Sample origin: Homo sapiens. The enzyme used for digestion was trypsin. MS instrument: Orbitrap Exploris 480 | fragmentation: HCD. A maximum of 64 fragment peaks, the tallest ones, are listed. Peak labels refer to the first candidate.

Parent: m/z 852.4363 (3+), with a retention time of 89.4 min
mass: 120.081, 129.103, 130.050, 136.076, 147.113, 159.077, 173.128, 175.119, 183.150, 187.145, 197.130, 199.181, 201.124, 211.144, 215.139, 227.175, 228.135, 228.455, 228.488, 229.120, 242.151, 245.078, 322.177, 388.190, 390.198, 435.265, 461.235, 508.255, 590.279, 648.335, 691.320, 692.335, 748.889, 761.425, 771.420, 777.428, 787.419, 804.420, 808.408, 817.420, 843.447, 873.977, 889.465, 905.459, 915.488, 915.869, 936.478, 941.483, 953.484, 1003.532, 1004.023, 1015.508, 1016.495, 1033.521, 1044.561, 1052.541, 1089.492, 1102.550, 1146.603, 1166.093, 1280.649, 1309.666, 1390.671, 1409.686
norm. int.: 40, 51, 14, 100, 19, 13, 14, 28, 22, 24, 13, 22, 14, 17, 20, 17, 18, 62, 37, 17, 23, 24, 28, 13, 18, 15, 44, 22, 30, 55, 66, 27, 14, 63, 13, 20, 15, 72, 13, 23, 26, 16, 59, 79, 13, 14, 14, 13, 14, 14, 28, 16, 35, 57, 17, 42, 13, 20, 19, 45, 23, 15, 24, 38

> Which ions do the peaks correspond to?
y1 +K (147.11), y3 +NE (390.20), y4 +A (461.24), y5 +E (590.28), y6 +T (691.32), y7 +L (804.42), y8 +T (905.46), y9 +Q (1033.52), y10 +I (1146.60), y12 +DE (1390.67), b5 (648.34), b6 +I (761.43), b8 +QY (1052.54), b10 +LD (1280.65), b11 +E (1409.69), y1-H2O (129.10), y9-H2O (1015.51), y9-NH3 (1016.50), y9-H2O^2 (508.26), b13-NH3^2 (817.42), int. TL-CO (187.15), int. TL-H2O (197.13), int. LI-CO (199.18), int. LD-CO (201.12), int. TL (215.14), int. LI (227.18), int. LD (229.12), int. IQ (242.15), int. DE (245.08), immonium Y (136.08)

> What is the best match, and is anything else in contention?
1. KNYELIQYLDEIQTLTEANEK - 99%

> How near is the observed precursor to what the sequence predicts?
The deviation from the calculated m/z of 852.4340 is +2.7 ppm.

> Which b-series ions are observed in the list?
b5, b6, b8, b10 and b11.